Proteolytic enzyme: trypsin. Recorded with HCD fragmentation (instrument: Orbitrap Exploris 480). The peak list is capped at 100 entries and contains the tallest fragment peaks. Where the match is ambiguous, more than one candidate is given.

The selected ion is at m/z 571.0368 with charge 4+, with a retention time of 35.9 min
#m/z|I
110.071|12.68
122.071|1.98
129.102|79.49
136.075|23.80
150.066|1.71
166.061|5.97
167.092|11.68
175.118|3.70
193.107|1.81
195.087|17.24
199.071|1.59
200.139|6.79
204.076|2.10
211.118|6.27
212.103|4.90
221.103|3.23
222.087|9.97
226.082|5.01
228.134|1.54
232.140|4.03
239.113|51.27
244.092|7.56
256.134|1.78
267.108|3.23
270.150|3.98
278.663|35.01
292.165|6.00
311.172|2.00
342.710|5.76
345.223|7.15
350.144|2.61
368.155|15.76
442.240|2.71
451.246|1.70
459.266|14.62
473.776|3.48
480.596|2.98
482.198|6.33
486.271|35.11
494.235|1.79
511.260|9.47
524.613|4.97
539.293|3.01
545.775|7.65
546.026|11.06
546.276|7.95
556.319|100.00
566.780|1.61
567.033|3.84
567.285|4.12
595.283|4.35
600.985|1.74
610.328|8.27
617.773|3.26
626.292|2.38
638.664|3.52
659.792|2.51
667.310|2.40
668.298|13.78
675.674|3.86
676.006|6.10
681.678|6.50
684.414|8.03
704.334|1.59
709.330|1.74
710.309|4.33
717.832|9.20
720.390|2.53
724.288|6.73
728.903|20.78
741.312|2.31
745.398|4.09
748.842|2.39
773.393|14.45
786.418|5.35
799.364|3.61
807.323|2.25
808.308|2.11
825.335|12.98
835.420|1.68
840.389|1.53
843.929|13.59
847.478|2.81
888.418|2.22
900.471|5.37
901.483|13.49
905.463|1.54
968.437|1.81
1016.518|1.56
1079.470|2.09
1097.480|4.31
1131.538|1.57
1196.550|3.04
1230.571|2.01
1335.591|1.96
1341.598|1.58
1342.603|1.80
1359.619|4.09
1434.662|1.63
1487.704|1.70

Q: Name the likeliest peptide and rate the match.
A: THENIDDPARADVYKPNLGR (near certain, 99%)

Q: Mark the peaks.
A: 556.319 [y5], 239.113 [b2], 486.271 [y13^3+], 278.663 [y5^2+], 136.075 [immonium Y], 728.903 [y13^2+], 368.155 [b3], 459.266 [y4], 668.298 [b12^2+], 843.929 [y15^2+], 825.335 [b7], 110.071 [immonium H], 546.026 [y19^4+ M+1], 511.260 [internal-PARAD], 717.832 [b13^2+], 610.328 [internal-PARADV], 684.414 [y6], 546.276 [y19^4+ M+2], 545.775 [y19^4+], 244.092 [internal-EN], 345.223 [y3], 200.139 [internal-NI-CO], 681.678 [y18^3+], 482.198 [b4], 211.118 [a2], 292.165 [internal-YK], 342.710 [y6^2+], 900.471 [y16^2+], 786.418 [y14^2+], 226.082 [internal-EN-H2O], 524.613 [y14^3+], 212.103 [internal-PN], 595.283 [b5], 710.309 [b6], 567.285 [a5], 232.140 [y2], 270.150 [y5-NH3^2+], 567.033 [precursor-NH3^4+ M+1], 175.118 [y1], 799.364 [b14^2+], 638.664 [y17^3+], 473.776 [y8^2+], 267.108 [internal-HE], 221.103 [b2-H2O], 539.293 [y5-NH3], 847.478 [y7], 442.240 [y4-NH3], 350.144 [b3-H2O], 720.390 [y13-NH3^2+], 807.323 [b7-H2O], 808.308 [b7-NH3], 1335.591 [b12], 494.235 [internal-HENI], 835.420 [y15-NH3^2+], 1434.662 [b13], 566.780 [precursor-NH3^4+], 228.134 [internal-NI]